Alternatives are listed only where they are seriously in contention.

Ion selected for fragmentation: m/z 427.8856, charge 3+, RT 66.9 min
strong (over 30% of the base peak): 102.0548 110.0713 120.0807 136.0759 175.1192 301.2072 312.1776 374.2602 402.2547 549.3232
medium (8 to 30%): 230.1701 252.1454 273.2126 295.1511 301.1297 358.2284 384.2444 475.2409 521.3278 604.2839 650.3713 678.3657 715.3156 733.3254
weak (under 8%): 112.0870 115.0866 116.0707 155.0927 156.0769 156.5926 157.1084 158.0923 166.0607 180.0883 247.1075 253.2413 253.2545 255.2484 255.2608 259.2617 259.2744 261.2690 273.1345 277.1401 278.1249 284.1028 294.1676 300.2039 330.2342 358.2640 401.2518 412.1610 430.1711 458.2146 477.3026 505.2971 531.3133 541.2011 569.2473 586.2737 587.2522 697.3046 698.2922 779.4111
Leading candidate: [+229.1629]-ATFEEYHR
Reliability: 99%
Elemental formula: C55[13C]4H85N14[15N]O17
Precursor mass error: -0.2 ppm
Explained intensity: 85%
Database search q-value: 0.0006
Protein's organism: Mytilus galloprovincialis
Fragment matches: imm F 120.0807; b2 402.2547; b1 301.2072; y1 175.1192; imm H 110.0713; b3 549.3232; imm E 102.0548; a2 374.2602; y2 312.1776; imm Y 136.0759; y3 475.2409; a3 521.3278; y4 604.2839; whole tag 230.1701; a1 273.2126; y2-NH3 295.1511; b4 678.3657; y5 733.3254; b2-H2O 384.2444; int. YH 301.1297; a4 650.3713; y5-H2O 715.3156; y4-H2O 586.2737; y1-NH3 158.0923; y3-NH3 458.2146; int. YH-CO 273.1345; y4-NH3 587.2522; b3-H2O 531.3133; y2++ 156.5926; int. EYH 430.1711; y2-H2O 294.1676; int. EYH-H2O 412.1610; y1-H2O 157.1084; imm R-NH3 112.0870

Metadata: The sample is from Mytilus galloprovincialis. Experimental condition: material: oocytes; multiplexed conditions: seawater control, DMSO 1.5 M, ethylene glycol 1.5 M, each cryoprotectant with flash freezing or monitored slow freezing; fraction: 2. Protease used: trypsin. Recorded on LTQ Orbitrap Elite.